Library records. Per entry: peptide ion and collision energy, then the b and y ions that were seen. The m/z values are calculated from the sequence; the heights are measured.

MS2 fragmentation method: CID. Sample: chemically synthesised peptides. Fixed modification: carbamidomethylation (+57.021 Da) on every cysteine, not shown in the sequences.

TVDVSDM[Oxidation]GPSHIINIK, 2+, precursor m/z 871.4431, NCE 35
771.385 (int. 999) = y14^2
713.872 (int. 895) = y13^2
1125.609 (int. 682) = y10
978.573 (int. 585) = y9
1368.646 (int. 507) = b13
664.337 (int. 407) = y12^2
1327.667 (int. 400) = y12
487.324 (int. 354) = y4
1255.562 (int. 317) = b12
921.552 (int. 312) = y8
374.240 (int. 288) = y3
600.408 (int. 243) = y5
798.390 (int. 213) = b15^2
741.848 (int. 211) = b14^2
1240.635 (int. 205) = y11
316.150 (int. 185) = b3
1142.478 (int. 181) = b11
563.308 (int. 180) = y10^2
1482.689 (int. 171) = b14
1595.773 (int. 169) = b15
737.467 (int. 162) = y6
617.278 (int. 139) = b6
821.335 (int. 135) = b8
620.821 (int. 118) = y11^2
415.219 (int. 101) = b4
764.313 (int. 70) = b7
1541.763 (int. 53) = y14
260.197 (int. 38) = y2
502.251 (int. 38) = b5
824.499 (int. 32) = y7
1005.419 (int. 29) = b10
461.279 (int. 28) = y8^2
628.285 (int. 27) = b12^2
684.827 (int. 24) = b13^2
1426.736 (int. 23) = y13
571.743 (int. 22) = b11^2
489.790 (int. 12) = y9^2
918.387 (int. 3) = b9
1640.831 (int. 1) = y15

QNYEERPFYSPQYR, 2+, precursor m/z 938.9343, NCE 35
671.831 (int. 999) = y10^2
1057.510 (int. 962) = y8
607.309 (int. 695) = y9^2
650.326 (int. 182) = y5
820.358 (int. 180) = b6
563.294 (int. 153) = y4
817.884 (int. 153) = y12^2
813.389 (int. 117) = y6
1314.575 (int. 102) = b10
1702.750 (int. 97) = b13
1213.611 (int. 81) = y9
874.905 (int. 81) = y13^2
1227.543 (int. 69) = b9
1342.654 (int. 61) = y10
851.878 (int. 53) = b13^2
917.411 (int. 49) = b7
736.352 (int. 41) = y11^2
529.259 (int. 37) = y8^2
1539.686 (int. 35) = b12
664.257 (int. 33) = b5
960.457 (int. 31) = y7
1064.480 (int. 31) = b8
338.182 (int. 22) = y2
535.215 (int. 20) = b4
1411.628 (int. 19) = b11
770.347 (int. 13) = b12^2
706.318 (int. 10) = b11^2
466.241 (int. 8) = y3
406.172 (int. 8) = b3
614.275 (int. 7) = b9^2
657.791 (int. 6) = b10^2
1634.760 (int. 3) = y12

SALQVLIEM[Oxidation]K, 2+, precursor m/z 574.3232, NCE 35
536.275 (int. 999) = y4
423.191 (int. 988) = y3
725.456 (int. 932) = b7
649.359 (int. 902) = y5
495.289 (int. 804) = y8^2
612.372 (int. 755) = b6
748.427 (int. 624) = y6
499.287 (int. 570) = b5
876.486 (int. 388) = y7
1001.534 (int. 194) = b9
400.219 (int. 182) = b4
272.160 (int. 167) = b3
854.498 (int. 162) = b8
294.148 (int. 157) = y2
989.570 (int. 95) = y8
438.747 (int. 90) = y7^2
530.807 (int. 25) = y9^2
325.183 (int. 6) = y5^2

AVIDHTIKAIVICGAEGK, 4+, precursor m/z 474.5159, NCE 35
581.353 (int. 999) = b11^2
461.235 (int. 864) = y5
637.895 (int. 744) = b12^2
575.650 (int. 740) = y16^3
621.266 (int. 526) = y6
311.137 (int. 430) = y6^2
425.599 (int. 263) = b12^3
367.679 (int. 194) = y7^2
531.819 (int. 100) = b10^2
717.911 (int. 79) = b13^2
404.214 (int. 77) = y4
387.905 (int. 76) = b11^3
750.414 (int. 64) = b7
171.113 (int. 60) = b2
521.629 (int. 54) = b15^3
746.421 (int. 49) = b14^2
204.134 (int. 48) = y2
734.350 (int. 47) = y7
333.177 (int. 45) = y3
573.321 (int. 43) = y11^2
497.950 (int. 36) = b14^3
231.121 (int. 34) = y5^2
537.956 (int. 31) = y15^3
417.213 (int. 26) = y8^2
453.927 (int. 23) = y13^3
439.758 (int. 21) = b8^2
608.673 (int. 19) = y17^3
536.283 (int. 17) = b5
399.224 (int. 15) = b4
420.244 (int. 13) = y12^3
284.197 (int. 11) = b3
499.613 (int. 11) = y14^3
202.611 (int. 11) = y4^2
583.650 (int. 10) = b17^3
781.940 (int. 10) = b15^2
878.509 (int. 9) = b8
564.643 (int. 8) = b16^3
293.508 (int. 8) = b8^3
629.863 (int. 8) = y12^2
317.187 (int. 7) = b9^3
147.113 (int. 7) = y1
319.169 (int. 4) = b6^2
509.273 (int. 4) = y10^2
680.387 (int. 4) = y13^2
167.092 (int. 3) = y3^2
949.547 (int. 1) = b9
806.430 (int. 1) = y15^2
833.419 (int. 1) = y8
846.461 (int. 1) = b16^2
912.506 (int. 1) = y17^2
1017.540 (int. 1) = y10

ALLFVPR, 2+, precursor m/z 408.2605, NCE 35
631.393 (int. 999) = y5
518.309 (int. 770) = y4
316.200 (int. 526) = y5^2
185.128 (int. 437) = b2
298.213 (int. 414) = b3
371.240 (int. 290) = y3
445.281 (int. 165) = b4
272.172 (int. 109) = y2
544.349 (int. 77) = b5
641.402 (int. 5) = b6
175.119 (int. 5) = y1
744.477 (int. 2) = y6
259.658 (int. 1) = y4^2

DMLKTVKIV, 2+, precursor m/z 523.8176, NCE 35
465.278 (int. 999) = b8^2
816.465 (int. 340) = b7
466.304 (int. 285) = y8^2
688.370 (int. 237) = b6
247.075 (int. 215) = b2
687.476 (int. 170) = y6
231.170 (int. 168) = y2
559.381 (int. 127) = y5
800.560 (int. 110) = y7
400.784 (int. 105) = y7^2
360.159 (int. 94) = b3
929.549 (int. 51) = b8
359.265 (int. 51) = y3
458.334 (int. 48) = y4
488.254 (int. 37) = b4
589.301 (int. 36) = b5
408.736 (int. 29) = b7^2
344.242 (int. 10) = y6^2
280.194 (int. 2) = y5^2
931.601 (int. 2) = y8
295.154 (int. 2) = b5^2

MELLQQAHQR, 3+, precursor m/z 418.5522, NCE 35
261.090 (int. 999) = b2
384.199 (int. 329) = y6^2
374.174 (int. 211) = b3
440.236 (int. 101) = y3
639.332 (int. 94) = y5
303.178 (int. 81) = y2
511.274 (int. 77) = y4
487.258 (int. 58) = b4
767.391 (int. 49) = y6
320.170 (int. 38) = y5^2
175.119 (int. 37) = y1
256.140 (int. 24) = y4^2
220.622 (int. 19) = y3^2
615.317 (int. 17) = b5
476.239 (int. 16) = b8^2
743.376 (int. 14) = b6
880.475 (int. 4) = y7
814.413 (int. 3) = b7
951.472 (int. 1) = b8
152.092 (int. 1) = y2^2
993.559 (int. 1) = y8

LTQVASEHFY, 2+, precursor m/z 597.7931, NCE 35
753.320 (int. 999) = y6
682.283 (int. 804) = y5
852.389 (int. 525) = y7
490.727 (int. 436) = y8^2
980.447 (int. 328) = y8
442.266 (int. 290) = b4
513.303 (int. 271) = b5
343.198 (int. 200) = b3
541.251 (int. 158) = y9^2
466.208 (int. 151) = y3
329.150 (int. 151) = y2
866.437 (int. 139) = b8
507.256 (int. 118) = b9^2
1013.505 (int. 101) = b9
215.139 (int. 86) = b2
1081.495 (int. 45) = y9
377.164 (int. 45) = y6^2
433.722 (int. 41) = b8^2
729.378 (int. 39) = b7
182.081 (int. 37) = y1
341.645 (int. 9) = y5^2
600.335 (int. 1) = b6
595.251 (int. 1) = y4